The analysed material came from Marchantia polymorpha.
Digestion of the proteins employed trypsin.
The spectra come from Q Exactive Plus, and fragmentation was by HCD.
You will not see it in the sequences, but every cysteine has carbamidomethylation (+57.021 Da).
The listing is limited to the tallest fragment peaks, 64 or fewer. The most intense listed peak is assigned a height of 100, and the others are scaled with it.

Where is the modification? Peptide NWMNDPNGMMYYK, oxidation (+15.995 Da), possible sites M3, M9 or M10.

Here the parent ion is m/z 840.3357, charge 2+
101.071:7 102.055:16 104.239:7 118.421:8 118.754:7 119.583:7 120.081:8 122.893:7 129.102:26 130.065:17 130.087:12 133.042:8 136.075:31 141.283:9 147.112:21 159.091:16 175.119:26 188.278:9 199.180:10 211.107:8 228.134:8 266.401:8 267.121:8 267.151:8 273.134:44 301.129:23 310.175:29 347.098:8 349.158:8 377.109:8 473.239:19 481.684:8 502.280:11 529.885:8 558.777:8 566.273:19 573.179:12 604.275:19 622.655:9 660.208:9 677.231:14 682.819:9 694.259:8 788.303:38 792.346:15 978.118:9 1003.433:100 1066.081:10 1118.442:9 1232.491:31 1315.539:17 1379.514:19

Evidence: y6 at 792.346, y8 at 1003.433 and y10 at 1232.491. Fits M3. Does not fit M9. Modification at M3 explains y4 at 604.275, y8 at 1003.433 and y10 at 1232.491; modification at M10 does not. NWM[Oxidation]NDPNGMMYYK, with M3 as the site.

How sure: 99%
Peak assignments: y1-18 at 129.102, y1-17 at 130.087, Imm-Y at 136.075, y1 at 147.112, Imm-W at 159.091, a2 at 273.134, b2 at 301.129, y2 at 310.175, int(M[Oxidation]ND) at 377.109, y3 at 473.239, y4 at 604.275, b5-17 at 660.208, b5 at 677.231, y6 at 792.346, y8 at 1003.433, y10 at 1232.491, y11-64 at 1315.539